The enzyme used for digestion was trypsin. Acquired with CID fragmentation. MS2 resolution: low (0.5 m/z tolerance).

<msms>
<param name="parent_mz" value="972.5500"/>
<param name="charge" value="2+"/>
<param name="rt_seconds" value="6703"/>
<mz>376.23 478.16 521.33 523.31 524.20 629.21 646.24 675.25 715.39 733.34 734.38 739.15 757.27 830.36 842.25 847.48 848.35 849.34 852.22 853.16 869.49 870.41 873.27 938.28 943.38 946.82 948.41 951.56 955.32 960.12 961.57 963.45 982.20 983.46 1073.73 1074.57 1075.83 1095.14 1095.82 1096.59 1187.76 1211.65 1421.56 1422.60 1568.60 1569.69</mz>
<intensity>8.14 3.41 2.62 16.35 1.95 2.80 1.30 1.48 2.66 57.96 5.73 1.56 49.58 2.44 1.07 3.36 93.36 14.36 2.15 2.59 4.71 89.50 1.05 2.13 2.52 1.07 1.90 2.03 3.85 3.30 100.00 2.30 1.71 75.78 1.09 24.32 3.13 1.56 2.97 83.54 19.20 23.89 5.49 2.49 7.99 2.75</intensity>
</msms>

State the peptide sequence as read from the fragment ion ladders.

The neutral mass of the precursor (m/z 972.5500, 2+) is 1943.085 Da.

Series: y; read from: C-terminus; start: water plus a proton (19.018):
y1 376.23: +357.21 = K(+229.16)
y2 523.31: +147.08 = F
y4 733.34: +210.03 = possibly L/I + P (order not shown)
y5 848.35: +115.01 = D
y6 961.57: +113.22 = L/I
y7 1074.57: +113.00 = L/I
y8 1187.76: +113.19 = L/I
Remainder from the last y ion to MH+: 756.33 = an unassigned stretch

The b ladder begins at 1.007 (a proton) and is read from the N-terminus:
b2 478.16: +477.15 = possibly F + T, or M(+15.99) + T, after taking off the terminal +229.16 (order not shown)
b(n) 629.21: +151.05 = an unassigned stretch
b(n) 757.27: +128.06 = Q
b(n) 870.41: +113.14 = L/I
b(n) 983.46: +113.05 = L/I
b(n) 1096.59: +113.13 = L/I
b(n) 1211.65: +115.06 = D
b(n) 1421.56: +209.91 = possibly L/I + P (order not shown)
b(n) 1568.60: +147.04 = F
(MH+ - H2O) less the final b ion: 357.48 = K(+229.16)

Partial sequence: <477.15><151.05>QLLLD<209.91>FK[+229.1629]. I and L are not distinguished.

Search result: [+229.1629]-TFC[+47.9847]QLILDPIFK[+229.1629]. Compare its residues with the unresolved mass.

Gap 477.15 -> [+229.1629]-TF (477.279)
Gap 151.05 -> C[+47.9847] (150.994)
Gap 209.91 -> PI (210.137)
Peptide mass: 1943.084 Da (calculated).

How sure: 0.90
Peak annotations:
961.57 y6
848.35 y5
870.41 b5
1096.59 b7
983.46 b6
733.34 y4
757.27 b4
1074.57 y7
1211.65 b8
1187.76 y8
523.31 y2
849.34 y5 isotope
376.23 y1
1568.60 b11
734.38 y4 isotope
1421.56 b10
955.32 a6
478.16 b2
629.21 b3
1569.69 b11 isotope
715.39 y4-H2O
853.16 b5-NH3
943.38 y6-H2O
1422.60 b10 isotope
830.36 y5-H2O
963.45 parent-H2O^2
852.22 b5-H2O
524.20 y2 isotope